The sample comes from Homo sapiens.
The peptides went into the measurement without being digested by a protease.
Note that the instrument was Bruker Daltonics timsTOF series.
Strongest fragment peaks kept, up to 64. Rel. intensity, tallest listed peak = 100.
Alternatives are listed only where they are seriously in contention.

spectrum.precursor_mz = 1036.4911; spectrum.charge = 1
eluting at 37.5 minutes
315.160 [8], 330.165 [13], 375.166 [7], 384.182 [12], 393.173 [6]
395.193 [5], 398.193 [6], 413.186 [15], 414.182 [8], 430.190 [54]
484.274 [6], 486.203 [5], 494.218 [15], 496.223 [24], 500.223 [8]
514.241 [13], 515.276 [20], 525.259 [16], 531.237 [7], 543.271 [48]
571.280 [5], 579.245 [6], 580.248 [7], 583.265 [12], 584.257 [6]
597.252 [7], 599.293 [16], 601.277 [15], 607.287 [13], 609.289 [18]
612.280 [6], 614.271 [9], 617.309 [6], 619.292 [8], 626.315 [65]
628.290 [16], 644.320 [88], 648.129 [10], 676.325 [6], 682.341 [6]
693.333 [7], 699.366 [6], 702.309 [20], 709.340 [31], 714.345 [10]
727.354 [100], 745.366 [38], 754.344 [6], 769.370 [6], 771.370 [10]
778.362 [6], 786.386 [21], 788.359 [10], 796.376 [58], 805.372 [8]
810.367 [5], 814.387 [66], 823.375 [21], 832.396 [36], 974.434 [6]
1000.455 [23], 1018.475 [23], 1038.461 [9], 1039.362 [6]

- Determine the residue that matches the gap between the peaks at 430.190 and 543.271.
  Taking the difference yields 113.081, in agreement with leucine or isoleucine (L/I), residue mass 113.084.

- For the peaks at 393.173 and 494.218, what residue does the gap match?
  The residue mass of threonine (T) is 101.048, which matches the gap of 101.045.

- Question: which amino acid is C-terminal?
  Tryptophan, written W.

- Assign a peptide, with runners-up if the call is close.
  NVTDLTTSW [secure]

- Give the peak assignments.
  727.35 [b7-H2O], 644.32 [b6], 814.39 [b8-H2O], 626.32 [b6-H2O], 430.19 [b4], 543.27 [b5], 745.37 [b7], 832.40 [b8], 1018.48 [p-H2O], 823.38 [y7], 515.28 [a5], 525.26 [b5-H2O], 494.22 [y4], 330.17 [internal TDL], 805.37 [y7-H2O], 315.16 [b3], 375.17 [y3-H2O], 393.17 [y3]

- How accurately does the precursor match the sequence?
  Error -3.3 ppm vs. calculated m/z 1036.4946.